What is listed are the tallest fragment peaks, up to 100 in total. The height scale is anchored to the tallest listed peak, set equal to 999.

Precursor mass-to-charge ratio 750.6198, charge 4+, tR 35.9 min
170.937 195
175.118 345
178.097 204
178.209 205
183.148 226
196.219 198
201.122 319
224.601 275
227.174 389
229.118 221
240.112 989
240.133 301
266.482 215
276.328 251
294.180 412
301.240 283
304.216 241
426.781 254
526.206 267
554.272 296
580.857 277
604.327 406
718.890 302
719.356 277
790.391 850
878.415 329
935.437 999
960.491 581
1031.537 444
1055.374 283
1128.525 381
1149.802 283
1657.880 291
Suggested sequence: VHGHHNAIFDHLTFENVAGIADNLTEK
Conf.: 0.90
Competing matches: none
Elemental formula: C133H199N39O41 | Calculated monoisotopic mass: 2998.4686 Da | Error: -6.2 ppm | Matched intensity: 36% | Bonds covered: 8 of 26 | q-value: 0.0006 | Protein: ATP synthase gamma chain (atpG, A5FL19) | Position in protein: 131-157 | Protein's organism: Flavobacterium johnsoniae | Precursor neutral mass: 2998.450 Da
Interpreted peaks: y5 604.33; y6 719.36; y7 790.39; b15++ 878.42; b16++ 935.44; y9 960.49; y10 1031.54; b10 1128.53

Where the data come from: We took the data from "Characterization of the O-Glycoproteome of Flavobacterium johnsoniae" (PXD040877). The specimen is from Flavobacterium johnsoniae UW101. The study characterises the O-glycoproteome of the gliding Bacteroidota bacterium Flavobacterium johnsoniae, identifying glycosylation sites and the major glycan structure. Cells were fractionated into membrane (cell envelope), soluble and culture fluid fractions. Each fraction was separated by SDS-PAGE into 12 bands and analysed. Sample conditions: strain: UW101; material: soluble fraction; extract: SDS-PAGE gel bands, trypsin digest. Digestion enzyme: trypsin. Measurements were performed with Orbitrap Fusion Lumos as the instrument.